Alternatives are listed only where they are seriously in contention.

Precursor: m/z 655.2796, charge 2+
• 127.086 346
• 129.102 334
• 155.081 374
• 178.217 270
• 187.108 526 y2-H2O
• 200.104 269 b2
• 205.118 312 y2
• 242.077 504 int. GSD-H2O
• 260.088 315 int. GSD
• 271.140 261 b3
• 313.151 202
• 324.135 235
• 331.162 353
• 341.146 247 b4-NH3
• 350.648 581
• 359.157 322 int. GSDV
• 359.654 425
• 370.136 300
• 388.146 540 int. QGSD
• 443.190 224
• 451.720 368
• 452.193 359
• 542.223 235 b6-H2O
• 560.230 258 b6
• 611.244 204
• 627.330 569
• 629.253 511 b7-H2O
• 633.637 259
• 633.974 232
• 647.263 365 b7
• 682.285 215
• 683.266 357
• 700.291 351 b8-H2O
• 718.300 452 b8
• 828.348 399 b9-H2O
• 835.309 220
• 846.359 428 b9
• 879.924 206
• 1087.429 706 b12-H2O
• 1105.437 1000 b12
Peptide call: QAASSDSAQGSDVS
Confidence: 99%
Modified residues: none | Formula: C49H80N16O26 | Calculated monoisotopic mass: 1308.5430 Da | Precursor mass error: +1.3 ppm | Intensity explained: 55% | Backbone bonds with an ion: 7 of 13 | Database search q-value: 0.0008 | Precursor neutral mass: 1308.545 Da | Order taken from the database: Q1-A2, S4-D6, G10-D12, V13-S14

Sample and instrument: Species sampled: Homo sapiens. Recorded for this sample: extract: HLA-I bound peptides (immunoprecipitation). The peptides went into the measurement without being digested by a protease. MS instrument: Orbitrap Fusion Lumos | fragmentation: HCD.